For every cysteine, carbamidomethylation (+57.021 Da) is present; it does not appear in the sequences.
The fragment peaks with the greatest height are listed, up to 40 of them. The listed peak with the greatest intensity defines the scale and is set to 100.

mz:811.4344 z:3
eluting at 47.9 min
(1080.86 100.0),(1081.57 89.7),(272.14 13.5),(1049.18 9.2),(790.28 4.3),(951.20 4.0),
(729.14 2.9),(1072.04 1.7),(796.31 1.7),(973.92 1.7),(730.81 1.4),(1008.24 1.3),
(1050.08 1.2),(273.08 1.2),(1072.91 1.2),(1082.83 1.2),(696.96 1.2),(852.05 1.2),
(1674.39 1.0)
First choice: FLGGIKDMPRIPDVM(+15.99)FIVDPR
Assignment confidence: 35%
Could also be: FLGGIKDM(+15.99)PRIPDVMFIVDPR (25%); none of these (40%)
Precursor neutral mass: 2431.281 Da
Assigned peaks, taking the likeliest candidate: 272.14 [y2], 1049.18 [y18-H2O^2], 1080.86 [b19^2]

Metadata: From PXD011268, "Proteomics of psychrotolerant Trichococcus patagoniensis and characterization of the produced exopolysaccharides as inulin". The sample under study is from Trichococcus patagoniensis. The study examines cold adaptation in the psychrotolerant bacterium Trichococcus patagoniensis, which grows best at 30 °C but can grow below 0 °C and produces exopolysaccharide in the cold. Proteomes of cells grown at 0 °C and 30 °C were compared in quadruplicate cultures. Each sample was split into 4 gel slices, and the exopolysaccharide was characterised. Sample conditions: strain: DSM 18806T; material: cells; treatment: growth at 30 °C; extract: French press lysate, in-gel tryptic digest; fraction: gel slice c. The peptides come from proteins digested with trypsin. The fragmentation method was CID, and the measurements were made on LTQ Orbitrap. The fragment scans are low resolution (about ±0.5 m/z).